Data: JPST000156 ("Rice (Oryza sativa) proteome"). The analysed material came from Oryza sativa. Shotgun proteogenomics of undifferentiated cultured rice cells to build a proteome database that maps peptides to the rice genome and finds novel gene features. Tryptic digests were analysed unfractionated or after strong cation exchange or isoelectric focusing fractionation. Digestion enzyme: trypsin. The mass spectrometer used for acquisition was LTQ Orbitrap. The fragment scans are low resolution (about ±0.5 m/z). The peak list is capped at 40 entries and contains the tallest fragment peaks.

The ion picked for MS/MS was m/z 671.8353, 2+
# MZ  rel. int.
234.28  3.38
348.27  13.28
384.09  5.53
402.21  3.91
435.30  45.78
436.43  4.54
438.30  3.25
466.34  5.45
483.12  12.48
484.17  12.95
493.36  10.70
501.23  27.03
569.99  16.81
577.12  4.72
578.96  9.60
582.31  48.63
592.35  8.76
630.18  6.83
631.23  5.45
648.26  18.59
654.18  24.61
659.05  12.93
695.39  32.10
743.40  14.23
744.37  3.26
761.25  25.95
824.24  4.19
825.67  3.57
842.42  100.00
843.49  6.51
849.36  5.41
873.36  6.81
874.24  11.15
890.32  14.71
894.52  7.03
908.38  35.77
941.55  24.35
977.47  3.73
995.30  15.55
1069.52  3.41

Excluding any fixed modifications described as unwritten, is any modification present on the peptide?
None to report.

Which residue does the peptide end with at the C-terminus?
Residue: lysine (K).

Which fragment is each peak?
* 234.28 = y2
* 348.27 = y3
* 435.30 = y4
* 582.31 = y5
* 695.39 = y6
* 842.42 = y7
* 941.55 = y8
* 1069.52 = y9
* 578.96 = y10^2
* 402.21 = b4
* 501.23 = b5
* 648.26 = b6
* 761.25 = b7
* 908.38 = b8
* 569.99 = y10-H2O^2
* 384.09 = b4-H2O
* 483.12 = b5-H2O
* 484.17 = b5-NH3
* 630.18 = b6-H2O
* 743.40 = b7-H2O
* 977.47 = b9-H2O
* 436.43 = y4 M+1
* 843.49 = y7 M+1

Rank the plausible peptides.
* ADSQVFLFSNSK (very strong)